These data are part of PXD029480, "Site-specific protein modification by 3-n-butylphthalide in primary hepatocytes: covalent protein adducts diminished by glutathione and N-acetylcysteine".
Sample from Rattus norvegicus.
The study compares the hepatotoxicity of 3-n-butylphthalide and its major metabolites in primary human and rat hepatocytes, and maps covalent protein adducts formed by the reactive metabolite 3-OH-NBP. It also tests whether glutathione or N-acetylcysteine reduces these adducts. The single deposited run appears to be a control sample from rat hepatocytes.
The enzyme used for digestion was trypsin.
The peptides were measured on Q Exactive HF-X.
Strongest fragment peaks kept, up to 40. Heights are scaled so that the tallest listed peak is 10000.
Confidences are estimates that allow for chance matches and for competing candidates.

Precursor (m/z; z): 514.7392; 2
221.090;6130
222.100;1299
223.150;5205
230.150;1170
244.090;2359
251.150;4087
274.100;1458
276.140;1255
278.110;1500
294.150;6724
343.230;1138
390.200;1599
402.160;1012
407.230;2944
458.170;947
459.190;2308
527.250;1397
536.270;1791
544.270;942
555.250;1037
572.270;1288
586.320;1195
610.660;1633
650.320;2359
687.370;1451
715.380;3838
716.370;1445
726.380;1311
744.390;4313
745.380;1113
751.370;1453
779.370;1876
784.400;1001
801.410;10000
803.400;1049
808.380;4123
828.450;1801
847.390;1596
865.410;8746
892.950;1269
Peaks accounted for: 221.09 -> b2, 230.15 -> y2-CH4SO, 278.11 -> b3, 294.15 -> y2, 343.23 -> y3-CH4SO, 390.20 -> y3-NH3, 402.16 -> int. GTNE, 407.23 -> y3, 536.27 -> y4, 586.32 -> y5-CH4SO, 650.32 -> y5, 751.37 -> y6, 801.41 -> y8-CH4SO, 808.38 -> y7, 847.39 -> y8-H2O, 865.41 -> y8
Candidates:
* YGGTNEIM(ox)K: very high, 99%
Chemical formula: C43H69N11O16S; Theoretical neutral mass: 1027.4644 Da; Error: -0.6 ppm; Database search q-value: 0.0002; Cleavage: one end was not made by the enzyme; Residues the ladder does not order: M8-K9